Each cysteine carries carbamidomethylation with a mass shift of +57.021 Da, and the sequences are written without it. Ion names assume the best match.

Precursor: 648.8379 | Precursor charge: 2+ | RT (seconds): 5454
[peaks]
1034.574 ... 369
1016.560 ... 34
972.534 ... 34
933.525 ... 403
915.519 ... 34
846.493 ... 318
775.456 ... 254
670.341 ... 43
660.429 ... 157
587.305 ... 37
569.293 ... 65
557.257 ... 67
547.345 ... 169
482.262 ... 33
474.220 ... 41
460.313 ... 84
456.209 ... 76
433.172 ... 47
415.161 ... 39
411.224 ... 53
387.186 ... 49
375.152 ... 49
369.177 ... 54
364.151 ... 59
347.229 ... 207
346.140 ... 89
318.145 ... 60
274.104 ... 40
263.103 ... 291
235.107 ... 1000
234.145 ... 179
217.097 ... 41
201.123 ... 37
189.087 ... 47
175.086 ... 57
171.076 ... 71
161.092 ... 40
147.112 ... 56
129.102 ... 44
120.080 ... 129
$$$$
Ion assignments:
147.112 y1 +K
234.145 y2 +S
347.229 y3 +L
460.313 y4 +I
547.345 y5 +S
660.429 y6 +L
775.456 y7 +D
846.493 y8 +A
933.525 y9 +S
1034.574 y10 +T
263.103 b2 +DF
364.151 b3 +T
129.102 y1-H2O
915.519 y9-H2O
1016.560 y10-H2O
346.140 b3-H2O
433.172 b4-H2O
235.107 a2
161.092 int TS-CO
171.076 int TS-H2O
189.087 int TS
201.123 int LS
274.104 int SAD
375.152 int TSAD
387.186 int SADL
120.080 Imm-F
Assignment: DFTSADLSILSK, 99%
Explained intensity: 86%
Cleavages seen: 10 of 11
From protein: Cytosol aminopeptidase (g.22067, A0A1B6F8M8)
Residues: 464-475
Order not shown by the fragments: D1-F2

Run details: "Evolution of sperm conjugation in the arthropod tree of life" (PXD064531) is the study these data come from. Sample details: organism: Cuerna striata; material: spermatostyles (pooled from several males); extract: SDS-PAGE gel slice, in-gel tryptic digest; fraction: gel slice 4. Peptides were produced with trypsin as the protease. The mass spectrometer used for acquisition was Orbitrap Fusion Lumos.